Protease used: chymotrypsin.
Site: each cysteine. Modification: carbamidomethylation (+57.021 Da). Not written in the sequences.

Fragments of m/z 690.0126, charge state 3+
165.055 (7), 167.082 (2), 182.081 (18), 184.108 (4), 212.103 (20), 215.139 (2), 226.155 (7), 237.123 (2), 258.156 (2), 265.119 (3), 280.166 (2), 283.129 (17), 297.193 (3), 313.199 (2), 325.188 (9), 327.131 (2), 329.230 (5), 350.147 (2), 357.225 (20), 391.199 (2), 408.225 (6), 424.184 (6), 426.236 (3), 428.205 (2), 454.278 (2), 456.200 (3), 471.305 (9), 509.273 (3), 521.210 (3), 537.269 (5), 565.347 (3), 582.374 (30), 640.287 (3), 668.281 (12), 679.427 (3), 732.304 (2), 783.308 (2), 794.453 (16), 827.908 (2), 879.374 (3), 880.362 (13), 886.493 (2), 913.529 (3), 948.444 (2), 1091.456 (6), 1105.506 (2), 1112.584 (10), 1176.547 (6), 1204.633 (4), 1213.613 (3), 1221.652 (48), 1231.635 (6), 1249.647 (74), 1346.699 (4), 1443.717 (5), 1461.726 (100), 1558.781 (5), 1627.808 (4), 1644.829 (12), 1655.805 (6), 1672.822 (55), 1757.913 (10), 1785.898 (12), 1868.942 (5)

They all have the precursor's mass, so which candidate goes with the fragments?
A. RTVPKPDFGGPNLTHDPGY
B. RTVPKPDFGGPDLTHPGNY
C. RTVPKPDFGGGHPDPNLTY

C

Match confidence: 0.99
Labelled peaks:
* 182.081 = y1
* 184.108 = int. PN-CO
* 212.103 = int. PN
* 215.139 = int. LT
* 226.155 = int. PK
* 258.156 = b2
* 265.119 = y2-H2O
* 283.129 = y2
* 325.188 = int. PNL
* 327.131 = int. DPN
* 329.230 = a3
* 350.147 = int. HPD
* 357.225 = b3
* 424.184 = int. PDPN
* 426.236 = int. PNLT
* 454.278 = b4
* 537.269 = int. PDPNL
* 565.347 = b5-NH3
* 582.374 = b5
* 679.427 = b6
* 794.453 = b7
* 827.908 = b16-H2O++
* 1112.584 = b11
* 1221.652 = a12
* 1231.635 = b12-H2O
* 1249.647 = b12
* 1346.699 = b13
* 1443.717 = b14-H2O
* 1461.726 = b14
* 1558.781 = b15
* 1644.829 = a16
* 1655.805 = b16-NH3
* 1672.822 = b16
* 1757.913 = a17
* 1785.898 = b17
* 1868.942 = b18-H2O